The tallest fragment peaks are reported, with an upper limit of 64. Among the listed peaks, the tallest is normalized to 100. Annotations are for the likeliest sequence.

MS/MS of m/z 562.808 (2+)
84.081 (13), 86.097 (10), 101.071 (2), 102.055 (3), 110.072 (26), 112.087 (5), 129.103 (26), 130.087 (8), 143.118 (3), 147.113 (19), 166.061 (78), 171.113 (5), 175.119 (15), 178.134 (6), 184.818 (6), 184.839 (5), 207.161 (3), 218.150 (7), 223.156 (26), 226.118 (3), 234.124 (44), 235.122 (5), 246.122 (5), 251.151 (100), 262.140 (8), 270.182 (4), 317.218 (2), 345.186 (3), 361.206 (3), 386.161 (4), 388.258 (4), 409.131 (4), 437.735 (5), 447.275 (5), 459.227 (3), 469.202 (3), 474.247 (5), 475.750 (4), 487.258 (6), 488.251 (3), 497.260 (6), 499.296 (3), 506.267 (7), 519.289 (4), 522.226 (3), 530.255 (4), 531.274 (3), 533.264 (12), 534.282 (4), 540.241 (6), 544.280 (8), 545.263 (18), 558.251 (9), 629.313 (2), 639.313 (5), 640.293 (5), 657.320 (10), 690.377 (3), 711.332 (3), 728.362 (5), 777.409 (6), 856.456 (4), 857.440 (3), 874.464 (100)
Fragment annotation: 147.113 (y1 +K); 218.150 (y2 +A); 317.218 (y3 +V); 388.258 (y4 +A); 690.377 (y7 +SNT); 777.409 (y8 +S); 874.464 (y9 +P); 437.735 (y9 2+); 506.267 (y10 2+ +H); 251.151 (b2 +IH); 129.103 (y1-H2O); 130.087 (y1-NH3); 856.456 (y9-H2O); 857.440 (y9-NH3); 497.260 (y10-H2O 2+); 223.156 (a2); 143.118 (internal AV-CO); 171.113 (internal AV); 558.251 (internal PSSNTA); 84.081 (immonium K-NH3); 86.097 (immonium L/I); 110.072 (immonium H)
Leading candidate: IHPSSNTAVAK (confident, 99%)
Elemental formula: C48H81N15O16; Monoisotopic mass: 1123.5986 Da; Share of listed intensity explained: 54%; Observed mass: 1123.601 Da; Residues the ladder does not order: S5-T7

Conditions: The sample originates from Homo sapiens. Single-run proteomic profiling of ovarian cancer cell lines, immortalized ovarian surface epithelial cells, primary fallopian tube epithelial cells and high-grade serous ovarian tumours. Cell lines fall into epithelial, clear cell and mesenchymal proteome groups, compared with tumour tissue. The peptides come from proteins digested with trypsin. These are HCD spectra.